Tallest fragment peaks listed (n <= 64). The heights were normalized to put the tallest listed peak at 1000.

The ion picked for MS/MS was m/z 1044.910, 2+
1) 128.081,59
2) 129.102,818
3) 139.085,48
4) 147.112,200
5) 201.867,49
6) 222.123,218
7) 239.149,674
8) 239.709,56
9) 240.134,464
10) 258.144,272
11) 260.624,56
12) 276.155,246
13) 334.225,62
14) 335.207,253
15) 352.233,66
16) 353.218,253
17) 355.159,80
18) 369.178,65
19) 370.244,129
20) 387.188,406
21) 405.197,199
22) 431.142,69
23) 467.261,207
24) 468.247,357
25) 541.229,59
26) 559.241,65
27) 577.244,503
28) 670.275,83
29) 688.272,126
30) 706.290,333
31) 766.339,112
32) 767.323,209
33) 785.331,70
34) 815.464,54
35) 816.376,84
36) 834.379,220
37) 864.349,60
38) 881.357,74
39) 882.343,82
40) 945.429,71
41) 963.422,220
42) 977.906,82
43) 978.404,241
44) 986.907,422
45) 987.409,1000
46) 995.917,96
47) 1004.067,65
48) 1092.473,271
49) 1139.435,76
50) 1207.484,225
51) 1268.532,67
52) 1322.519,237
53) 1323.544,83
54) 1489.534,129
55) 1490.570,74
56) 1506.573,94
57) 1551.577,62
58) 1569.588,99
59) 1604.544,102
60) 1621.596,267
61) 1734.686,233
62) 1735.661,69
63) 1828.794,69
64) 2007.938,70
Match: QKIDS(+79.97)DDDEEKEGDEEK - very high, 99%
Modified residues: phosphorylation on S5
Calculated mass: 2087.8056 Da
Explained intensity: 63%
Bond coverage: 13 of 16
From protein: Protein IWS1 homolog (Iws1, Q8C1D8)
Species: Mus musculus
Measured neutral mass: 2087.805 Da
Stretches of unproven order: Q1-I3, S5-D6
Peak identities:
147.11	y1
276.16	y2
405.20	y3
577.24	y5
706.29	y6
834.38	y7
963.42	y8
1092.47	y9
1207.48	y10
1322.52	y11
1604.54	y13
370.24	b3
1569.59	b13
129.10	y1-H2O
258.14	y2-H2O
387.19	y3-H2O
688.27	y6-H2O
816.38	y7-H2O
1506.57	y13-H3PO4
1621.60	y14-H3PO4
1734.69	y15-H3PO4
239.15	b2-H2O
240.13	b2-NH3
352.23	b3-H2O
353.22	b3-NH3
467.26	b4-H2O
468.25	b4-NH3
1551.58	b13-H2O
995.92	prec-H3PO4²⁺
431.14	int(EGDE)

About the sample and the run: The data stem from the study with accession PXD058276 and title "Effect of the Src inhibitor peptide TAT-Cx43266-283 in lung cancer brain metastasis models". The sample analysed here came from Mus musculus. Sample details: extract: phosphopeptides (titanium dioxide enrichment). Cleavage enzyme: trypsin. Instrument = Q Exactive.